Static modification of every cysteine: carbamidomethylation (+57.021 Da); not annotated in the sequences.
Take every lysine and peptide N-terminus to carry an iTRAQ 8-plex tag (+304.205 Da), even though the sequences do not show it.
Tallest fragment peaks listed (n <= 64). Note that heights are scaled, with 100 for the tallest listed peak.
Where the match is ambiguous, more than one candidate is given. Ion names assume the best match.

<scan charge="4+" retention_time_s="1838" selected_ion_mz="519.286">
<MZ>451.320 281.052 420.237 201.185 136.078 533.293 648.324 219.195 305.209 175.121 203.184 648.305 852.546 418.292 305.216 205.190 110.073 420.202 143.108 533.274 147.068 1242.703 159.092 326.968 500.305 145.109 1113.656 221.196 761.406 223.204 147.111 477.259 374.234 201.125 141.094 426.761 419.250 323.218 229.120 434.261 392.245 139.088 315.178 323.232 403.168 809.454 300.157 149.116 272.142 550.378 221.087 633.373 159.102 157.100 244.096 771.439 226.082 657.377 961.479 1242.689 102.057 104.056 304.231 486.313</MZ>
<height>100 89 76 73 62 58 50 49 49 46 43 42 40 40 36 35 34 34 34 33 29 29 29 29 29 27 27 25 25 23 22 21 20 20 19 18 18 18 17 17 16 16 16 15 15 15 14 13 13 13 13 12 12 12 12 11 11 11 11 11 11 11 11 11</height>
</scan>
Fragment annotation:
  175.12 y1 +R
  420.20 y3 +MN
  533.29 y4 +I
  648.31 y5 +D
  761.41 y6 +L
  961.48 y8 +EA
  420.24 b1 +D
  852.55 b2 +K
  500.31 b3++ +F
  1113.66 b4 +N
  1242.69 b5 +E
  657.38 b6++ +A
  771.44 b8++ +LD
  403.17 y3-NH3
  392.25 a1
  300.16 internal ALD
  102.06 immonium E
  305.22 whole tag
Ranking:
  DKFNEALDIMNR: 99%
Modified residues: only the fixed ones; Formula: C76[13C]14H148N24[15N]2O27S; Calculated monoisotopic mass: 2073.1138 Da; Explained intensity: 29%; Bonds covered: 10 of 11; Organism: Felis catus; Measured neutral mass: 2073.115 Da; Order not fixed by the main ion series: M10-N11

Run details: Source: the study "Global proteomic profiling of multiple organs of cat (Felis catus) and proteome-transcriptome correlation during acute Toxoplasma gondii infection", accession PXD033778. Source organism: Felis catus. Conditions of this sample: time: 7 days post-infection. Protease used: trypsin. MS used: TripleTOF 5600.